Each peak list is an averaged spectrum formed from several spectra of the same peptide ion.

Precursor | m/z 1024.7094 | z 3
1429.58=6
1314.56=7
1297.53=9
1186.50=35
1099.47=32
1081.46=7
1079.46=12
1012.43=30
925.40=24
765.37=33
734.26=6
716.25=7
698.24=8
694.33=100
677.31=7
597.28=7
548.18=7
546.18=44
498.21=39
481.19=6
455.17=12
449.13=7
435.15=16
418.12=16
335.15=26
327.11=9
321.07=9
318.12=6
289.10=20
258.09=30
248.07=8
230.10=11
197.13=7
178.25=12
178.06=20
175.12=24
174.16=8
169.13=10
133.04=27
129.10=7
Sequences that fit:
1. STPC[Carbamidomethyl]C[Carbamidomethyl]QPTC[Carbamidomethyl]C[Carbamidomethyl]GSSC[Carbamidomethyl]DQSSSC[Carbamidomethyl]APVYC[Carbamidomethyl]R 0.99
PTMs: carbamidomethylation on C4, carbamidomethylation on C5, carbamidomethylation on C9, carbamidomethylation on C10, carbamidomethylation on C14, carbamidomethylation on C20 and carbamidomethylation on C25 | Chemical formula: C115H182N38O47S7 | Calculated monoisotopic mass: 3071.1065 Da | Explained intensity: 85% | Cleavages seen: 13 of 25 | From protein: Keratin-associated protein 9-4 (KRTAP9-4, Q9BYQ2) | Residues: 77-102
Explained peaks:
y1 +R: 175.12
y2 +C[Carbamidomethyl]: 335.15
y3 +Y: 498.21
y4 +V: 597.28
y5 +P: 694.33
y6 +A: 765.37
y7 +C[Carbamidomethyl]: 925.40
y8 +S: 1012.43
y9 +S: 1099.47
y10 +S: 1186.50
y11 +Q: 1314.56
y12 +D: 1429.58
b6: 734.26
y2-NH3: 318.12
y3-NH3: 481.19
y5-NH3: 677.31
y9-H2O: 1081.46
y11-NH3: 1297.53
b6-H2O: 716.25
int(PV-CO): 169.13
int(PV): 197.13
int(PC[Carbamidomethyl]-CO): 230.10
int(SC[Carbamidomethyl]): 248.07
int(PC[Carbamidomethyl]): 258.09
int(C[Carbamidomethyl]Q): 289.10
int(C[Carbamidomethyl]C[Carbamidomethyl]): 321.07
int(PC[Carbamidomethyl]C[Carbamidomethyl]): 418.12
int(C[Carbamidomethyl]C[Carbamidomethyl]Q): 449.13
int(PC[Carbamidomethyl]C[Carbamidomethyl]Q): 546.18
C(cam) immonium: 133.04

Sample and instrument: The specimen is from Homo sapiens. The fragmentation method was HCD.